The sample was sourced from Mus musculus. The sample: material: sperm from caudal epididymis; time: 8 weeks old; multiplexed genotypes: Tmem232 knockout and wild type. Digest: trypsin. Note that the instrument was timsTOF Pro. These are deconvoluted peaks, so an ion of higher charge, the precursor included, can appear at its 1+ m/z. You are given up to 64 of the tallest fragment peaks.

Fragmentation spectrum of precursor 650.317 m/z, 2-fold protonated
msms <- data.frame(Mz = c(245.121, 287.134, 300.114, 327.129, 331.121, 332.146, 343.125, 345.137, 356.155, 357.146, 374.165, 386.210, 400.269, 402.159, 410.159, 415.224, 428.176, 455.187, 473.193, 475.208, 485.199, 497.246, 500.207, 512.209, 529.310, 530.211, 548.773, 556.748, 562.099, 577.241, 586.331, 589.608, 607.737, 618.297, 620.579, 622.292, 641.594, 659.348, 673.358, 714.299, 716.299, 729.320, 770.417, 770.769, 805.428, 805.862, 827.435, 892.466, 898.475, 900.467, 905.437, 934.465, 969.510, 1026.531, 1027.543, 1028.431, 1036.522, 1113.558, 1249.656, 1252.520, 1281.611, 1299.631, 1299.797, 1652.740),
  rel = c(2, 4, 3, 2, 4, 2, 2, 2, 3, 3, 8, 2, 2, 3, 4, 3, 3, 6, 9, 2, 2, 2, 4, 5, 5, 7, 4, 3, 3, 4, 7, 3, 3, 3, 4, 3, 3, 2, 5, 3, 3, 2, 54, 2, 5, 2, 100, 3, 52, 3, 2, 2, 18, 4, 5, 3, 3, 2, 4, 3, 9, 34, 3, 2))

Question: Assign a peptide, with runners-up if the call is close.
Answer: GESGAAGPSGPIGSR
Match probability: 0.99

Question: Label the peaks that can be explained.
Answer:
529.310: y5
586.331: y6
673.358: y7
770.417: y8
827.435: y9
898.475: y10
969.510: y11
1026.531: y12
1113.558: y13
331.121: b4
402.159: b5
473.193: b6
530.211: b7
714.299: b9
245.121: y2-17
415.224: y4-17
548.773: y13-17^2
455.187: b6-18
512.209: b7-18
374.165: a5
1299.631: precursor
287.134: SGAA internal
345.137: ESGA internal
1027.543: y12+i

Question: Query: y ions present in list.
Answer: y5, y6, y7, y8, y9, y10, y11, y12 and y13.

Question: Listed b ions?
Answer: b4, b5, b6, b7 and b9.

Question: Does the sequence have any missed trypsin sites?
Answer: None present.